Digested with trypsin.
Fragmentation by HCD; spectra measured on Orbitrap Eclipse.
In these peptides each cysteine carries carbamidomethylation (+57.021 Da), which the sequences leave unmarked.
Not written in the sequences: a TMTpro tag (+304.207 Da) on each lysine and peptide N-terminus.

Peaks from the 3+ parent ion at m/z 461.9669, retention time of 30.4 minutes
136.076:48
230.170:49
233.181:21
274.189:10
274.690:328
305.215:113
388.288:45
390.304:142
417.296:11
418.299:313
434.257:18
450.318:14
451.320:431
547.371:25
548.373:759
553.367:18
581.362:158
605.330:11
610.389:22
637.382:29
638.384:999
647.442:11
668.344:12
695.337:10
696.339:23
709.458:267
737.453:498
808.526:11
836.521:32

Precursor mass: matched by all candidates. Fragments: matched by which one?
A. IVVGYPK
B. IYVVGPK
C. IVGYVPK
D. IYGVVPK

IYGVVPK (D).

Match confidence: very high
Fragment assignments: 638.384 b(3) | 548.373 y(2) | 737.453 b(4) | 451.320 y(1) | 274.690 y(2)²⁺ | 418.299 b(1) | 709.458 a(4) | 581.362 b(2) | 390.304 a(1) | 305.215 intact tag | 136.076 imm(Y) | 836.521 b(5) | 610.389 a(3) | 553.367 a(2) | 647.442 y(3) | 808.526 a(5)